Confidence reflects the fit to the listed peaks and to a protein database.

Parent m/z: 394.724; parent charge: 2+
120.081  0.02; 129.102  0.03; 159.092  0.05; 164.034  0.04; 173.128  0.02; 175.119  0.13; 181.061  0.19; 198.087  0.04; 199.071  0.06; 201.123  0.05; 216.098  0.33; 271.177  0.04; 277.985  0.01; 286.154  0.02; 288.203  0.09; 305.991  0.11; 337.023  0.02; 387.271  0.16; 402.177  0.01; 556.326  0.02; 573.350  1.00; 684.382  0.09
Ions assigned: 175.119 (y1 +R), 288.203 (y2 +L), 387.271 (y3 +V), 573.350 (y4 +W), 216.098 (b2 +SQ), 402.177 (b3 +W), 271.177 (y2-NH3), 556.326 (y4-NH3), 684.382 (y5-NH3), 198.087 (b2-H2O), 199.071 (b2-NH3), 286.154 (WV internal), 159.092 (W immonium)
Top candidate: SQWVLR, 95%
Cleavages seen: 4 of 5; Source protein: Obscurin-like protein 1 (OBSL1, O75147); Position in protein: 136-141; Residues whose order the peaks leave open: S1-Q2

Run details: Sample: Homo sapiens. Cleaved with trypsin. Precursor fragmentation: HCD.